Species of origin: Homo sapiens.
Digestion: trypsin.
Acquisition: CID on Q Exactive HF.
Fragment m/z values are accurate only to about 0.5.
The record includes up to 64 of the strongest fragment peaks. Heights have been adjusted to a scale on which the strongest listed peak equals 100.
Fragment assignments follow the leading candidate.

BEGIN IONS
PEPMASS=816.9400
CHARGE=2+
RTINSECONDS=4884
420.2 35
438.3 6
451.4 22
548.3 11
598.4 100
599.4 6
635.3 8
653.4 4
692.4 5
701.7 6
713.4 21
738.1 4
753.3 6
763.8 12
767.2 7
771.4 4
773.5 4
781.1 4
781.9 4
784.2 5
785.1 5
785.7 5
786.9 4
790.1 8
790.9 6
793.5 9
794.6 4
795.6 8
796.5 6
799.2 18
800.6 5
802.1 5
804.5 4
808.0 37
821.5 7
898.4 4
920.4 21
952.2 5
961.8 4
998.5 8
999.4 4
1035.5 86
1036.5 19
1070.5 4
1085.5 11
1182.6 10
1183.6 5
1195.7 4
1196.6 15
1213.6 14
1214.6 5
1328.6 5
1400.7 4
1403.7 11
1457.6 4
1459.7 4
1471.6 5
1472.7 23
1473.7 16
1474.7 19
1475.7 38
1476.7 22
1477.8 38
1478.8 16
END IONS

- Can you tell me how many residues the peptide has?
  The peptide has 9 residues.

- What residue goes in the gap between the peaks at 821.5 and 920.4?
  The difference is 98.9, which corresponds to valine (V), residue mass 99.1.

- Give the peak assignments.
  451.4	y1 +K(+304.21)
598.4	y2 +F
713.4	y3 +D
998.5	y6 +GEV
1085.5	y7 +S
1213.6	y8 +Q
420.2	b1 +(+304.21)-D
548.3	b2 +Q
635.3	b3 +S
692.4	b4 +G
821.5	b5 +E
920.4	b6 +V
1035.5	b7 +D
1182.6	b8 +F
1195.7	y8-H2O
1196.6	y8-NH3
808.0	precursor-H2O 2+
599.4	y2 M+1
999.4	y6 M+1
1036.5	b7 M+1
1183.6	b8 M+1
1214.6	y8 M+1

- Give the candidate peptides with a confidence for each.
  (+304.21)-DQSGEVDFK(+304.21) - confident

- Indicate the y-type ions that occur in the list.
  y1, y2, y3, y6, y7 and y8.

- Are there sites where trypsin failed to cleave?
  Missed cleavages: none.

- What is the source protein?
  Phosphorylase b kinase regulatory subunit alpha, skeletal muscle isoform (PHKA1, P46020), residues 756 to 764.